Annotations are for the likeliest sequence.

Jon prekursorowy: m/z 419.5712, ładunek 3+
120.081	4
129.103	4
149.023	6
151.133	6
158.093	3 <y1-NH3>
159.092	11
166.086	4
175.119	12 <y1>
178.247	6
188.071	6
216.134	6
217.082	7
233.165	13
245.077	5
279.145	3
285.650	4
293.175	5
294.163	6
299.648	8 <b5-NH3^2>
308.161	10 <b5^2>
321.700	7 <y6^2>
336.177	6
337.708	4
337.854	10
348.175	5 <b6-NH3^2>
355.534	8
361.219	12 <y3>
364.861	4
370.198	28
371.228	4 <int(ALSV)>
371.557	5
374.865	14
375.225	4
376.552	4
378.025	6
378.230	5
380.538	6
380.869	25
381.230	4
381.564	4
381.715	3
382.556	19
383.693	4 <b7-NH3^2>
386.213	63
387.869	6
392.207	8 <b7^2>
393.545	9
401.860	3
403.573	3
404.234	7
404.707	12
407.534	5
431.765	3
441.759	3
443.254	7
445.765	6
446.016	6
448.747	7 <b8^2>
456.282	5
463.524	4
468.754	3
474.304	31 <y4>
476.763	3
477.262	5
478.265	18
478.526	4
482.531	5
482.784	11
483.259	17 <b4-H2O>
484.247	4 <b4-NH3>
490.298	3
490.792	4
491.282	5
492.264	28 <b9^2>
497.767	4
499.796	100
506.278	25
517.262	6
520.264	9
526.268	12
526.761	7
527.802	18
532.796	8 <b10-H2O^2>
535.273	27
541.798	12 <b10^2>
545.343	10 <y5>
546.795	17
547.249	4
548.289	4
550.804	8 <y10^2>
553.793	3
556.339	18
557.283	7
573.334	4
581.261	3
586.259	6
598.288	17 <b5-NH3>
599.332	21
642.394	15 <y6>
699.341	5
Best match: RRMGNPALSVR
Chance of being right: 99%
Mods: none | Chemical formula: C51H93N21O14S | Error: -1.1 ppm | Organism: Homo sapiens | Order taken from the database: R2-N5

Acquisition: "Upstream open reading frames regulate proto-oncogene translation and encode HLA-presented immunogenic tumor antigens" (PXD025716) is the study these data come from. The sample material stems from Homo sapiens. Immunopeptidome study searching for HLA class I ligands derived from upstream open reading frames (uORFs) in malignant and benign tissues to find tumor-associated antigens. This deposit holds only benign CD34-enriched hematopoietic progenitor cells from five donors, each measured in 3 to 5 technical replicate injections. Data were acquired on peptides that had not been treated with a protease. Fragmentation | CID.